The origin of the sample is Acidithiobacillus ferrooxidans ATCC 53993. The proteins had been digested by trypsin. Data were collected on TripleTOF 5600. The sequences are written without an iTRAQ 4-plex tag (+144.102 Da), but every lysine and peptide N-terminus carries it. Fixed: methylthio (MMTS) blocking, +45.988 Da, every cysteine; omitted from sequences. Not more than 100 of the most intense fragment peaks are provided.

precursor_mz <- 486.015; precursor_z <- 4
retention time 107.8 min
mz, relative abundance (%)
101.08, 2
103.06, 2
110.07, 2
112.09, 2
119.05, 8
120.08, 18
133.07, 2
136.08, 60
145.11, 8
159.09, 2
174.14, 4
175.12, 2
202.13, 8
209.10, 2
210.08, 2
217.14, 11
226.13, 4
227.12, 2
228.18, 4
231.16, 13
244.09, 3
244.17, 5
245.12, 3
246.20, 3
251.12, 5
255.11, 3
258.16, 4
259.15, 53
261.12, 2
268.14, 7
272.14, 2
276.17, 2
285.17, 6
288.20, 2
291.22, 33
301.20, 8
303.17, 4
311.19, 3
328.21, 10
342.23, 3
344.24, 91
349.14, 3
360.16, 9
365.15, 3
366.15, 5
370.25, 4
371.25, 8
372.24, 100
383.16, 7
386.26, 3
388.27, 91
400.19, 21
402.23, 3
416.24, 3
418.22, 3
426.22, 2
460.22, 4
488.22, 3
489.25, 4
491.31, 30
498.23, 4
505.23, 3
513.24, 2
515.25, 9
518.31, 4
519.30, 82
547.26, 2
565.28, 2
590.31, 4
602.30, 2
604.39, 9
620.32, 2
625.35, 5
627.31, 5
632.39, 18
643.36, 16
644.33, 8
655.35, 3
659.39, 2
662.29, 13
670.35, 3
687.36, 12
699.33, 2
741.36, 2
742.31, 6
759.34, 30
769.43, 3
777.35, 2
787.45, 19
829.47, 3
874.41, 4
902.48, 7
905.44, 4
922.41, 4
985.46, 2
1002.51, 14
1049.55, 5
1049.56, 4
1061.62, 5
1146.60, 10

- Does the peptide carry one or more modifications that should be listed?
  Modifications to report: none.

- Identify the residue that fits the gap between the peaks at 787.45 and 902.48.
  The spacing of 115.03 matches aspartate (D), whose residue mass is 115.03.

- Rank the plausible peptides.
  GGIFLYPFDQRDPK
Confidence: 0.99
Alternatives: none

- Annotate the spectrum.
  [(112.09, "imm. R-17"), (120.08, "imm. F"), (136.08, "imm. Y"), (145.11, "cleaved tag"), (174.14, "a1"), (202.13, "b1"), (231.16, "a2"), (244.09, "internal DQ"), (259.15, "b2"), (261.12, "internal YP"), (272.14, "internal RD"), (291.22, "y1"), (344.24, "a3"), (371.25, "y2-17"), (372.24, "b3"), (388.27, "y2"), (400.19, "internal DQR"), (491.31, "a4"), (519.30, "b4"), (547.26, "internal FDQR"), (604.39, "a5"), (632.39, "b5"), (659.39, "y4"), (759.34, "internal PFDQRD"), (787.45, "y5"), (902.48, "y6"), (1049.55, "y7"), (1146.60, "y8")]

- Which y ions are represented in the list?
  y1, y2, y4, y5, y6, y7 and y8.